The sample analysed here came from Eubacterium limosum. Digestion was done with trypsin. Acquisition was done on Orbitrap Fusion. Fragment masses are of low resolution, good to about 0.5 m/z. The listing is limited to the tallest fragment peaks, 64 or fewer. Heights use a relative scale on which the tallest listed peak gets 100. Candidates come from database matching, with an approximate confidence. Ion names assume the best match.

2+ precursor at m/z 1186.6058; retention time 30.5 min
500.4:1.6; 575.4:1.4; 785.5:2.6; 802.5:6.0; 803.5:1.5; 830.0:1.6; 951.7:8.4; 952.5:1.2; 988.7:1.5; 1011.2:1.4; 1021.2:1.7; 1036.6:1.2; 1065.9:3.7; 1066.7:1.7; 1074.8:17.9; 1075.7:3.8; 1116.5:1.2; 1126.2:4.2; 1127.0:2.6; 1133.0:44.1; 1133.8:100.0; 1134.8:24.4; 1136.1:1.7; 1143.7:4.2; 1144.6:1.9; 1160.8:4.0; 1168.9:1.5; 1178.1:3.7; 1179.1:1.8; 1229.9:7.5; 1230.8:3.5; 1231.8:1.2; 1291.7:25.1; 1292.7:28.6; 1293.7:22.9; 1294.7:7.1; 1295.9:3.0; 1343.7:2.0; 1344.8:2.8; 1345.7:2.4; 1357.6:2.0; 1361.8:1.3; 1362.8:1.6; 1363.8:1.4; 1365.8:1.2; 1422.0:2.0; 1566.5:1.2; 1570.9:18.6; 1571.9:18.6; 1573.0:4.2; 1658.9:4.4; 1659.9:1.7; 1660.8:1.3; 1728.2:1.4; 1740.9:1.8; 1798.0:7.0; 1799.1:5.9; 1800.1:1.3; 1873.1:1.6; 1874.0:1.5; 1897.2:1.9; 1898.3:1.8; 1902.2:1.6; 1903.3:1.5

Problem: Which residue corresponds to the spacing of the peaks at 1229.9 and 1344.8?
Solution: The observed gap, 114.9, agrees with the residue mass of aspartate (D), 115.0.

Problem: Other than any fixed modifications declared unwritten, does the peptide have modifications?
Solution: Nope.

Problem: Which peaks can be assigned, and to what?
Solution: 500.4 -> y4+, 785.5 -> b8-NH3+, 802.5 -> b8+, 803.5 -> b8+ isotope, 988.7 -> y8+, 1065.9 -> y19-H2O++, 1074.8 -> y19++, 1143.7 -> b11+, 1144.6 -> b11+ isotope, 1229.9 -> y10+, 1230.8 -> y10+ isotope, 1344.8 -> y11+, 1345.7 -> y11+ isotope, 1570.9 -> y13+, 1571.9 -> y13+ isotope, 1798.0 -> y16+, 1799.1 -> y16+ isotope, 1873.1 -> b17+, 1874.0 -> b17+ isotope

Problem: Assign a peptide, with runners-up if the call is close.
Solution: {"SHHNVGGLPEDLQFELVEPVR": 0.99}

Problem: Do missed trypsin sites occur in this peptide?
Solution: No missed sites.